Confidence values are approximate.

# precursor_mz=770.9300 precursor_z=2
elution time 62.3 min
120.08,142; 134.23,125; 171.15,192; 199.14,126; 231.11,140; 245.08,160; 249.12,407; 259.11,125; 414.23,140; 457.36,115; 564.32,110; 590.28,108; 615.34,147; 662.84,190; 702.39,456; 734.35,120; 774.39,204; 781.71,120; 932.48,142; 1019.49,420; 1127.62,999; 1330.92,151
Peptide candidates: {"VVNTPNTLSQAQIR": "possible"}
Annotation: 171.15: a2 | 199.14: b2 | 414.23: b4 | 662.84: y12-H2O 2+ | 702.39: y6 | 1127.62: y10

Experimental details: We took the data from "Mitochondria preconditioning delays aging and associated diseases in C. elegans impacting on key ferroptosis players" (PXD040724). The biological source of the sample is Caenorhabditis elegans. Conditions of this sample: material: whole worms; extract: tryptic digest of worm lysate. Digestion was done with trypsin. Spectra were acquired on Q Exactive.